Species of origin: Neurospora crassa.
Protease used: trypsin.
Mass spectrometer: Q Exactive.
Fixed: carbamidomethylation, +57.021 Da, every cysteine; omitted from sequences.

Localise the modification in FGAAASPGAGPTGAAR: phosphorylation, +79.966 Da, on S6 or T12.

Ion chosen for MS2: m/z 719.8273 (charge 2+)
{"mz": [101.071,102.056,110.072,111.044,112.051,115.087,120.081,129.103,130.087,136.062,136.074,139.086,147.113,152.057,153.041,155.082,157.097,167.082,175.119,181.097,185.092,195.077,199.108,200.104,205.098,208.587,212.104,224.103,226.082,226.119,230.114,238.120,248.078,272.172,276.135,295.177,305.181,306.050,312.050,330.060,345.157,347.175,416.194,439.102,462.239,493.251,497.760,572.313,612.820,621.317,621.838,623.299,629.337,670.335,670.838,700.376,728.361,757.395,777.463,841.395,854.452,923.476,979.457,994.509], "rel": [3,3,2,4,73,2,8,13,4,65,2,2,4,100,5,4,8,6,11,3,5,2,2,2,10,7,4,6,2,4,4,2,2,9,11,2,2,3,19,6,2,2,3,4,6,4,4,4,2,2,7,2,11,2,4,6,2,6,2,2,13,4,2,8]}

A modification at S6 accounts for y7 at 629.337, y8 at 700.376 and y10 at 854.452, whereas one at T12 does not. The site turns out to be S6: FGAAAS(ph)PGAGPTGAAR.

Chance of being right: 0.99
Peak identities: y10 (854.452) | y1 (175.119) | b3 (276.135) | y7 (629.337) | b2 (205.098) | y12-H3PO4 (994.509) | imm(F) (120.081) | y8 (700.376) | y11-H3PO4²⁺ (462.239) | y9 (757.395) | p-H3PO4²⁺ (670.838) | TGA-H2O internal (212.104) | y11-H3PO4 (923.476) | y12-H3PO4²⁺ (497.760) | PGA internal (226.119) | y6 (572.313) | TGA internal (230.114) | GAA internal (200.104) | b4 (347.175)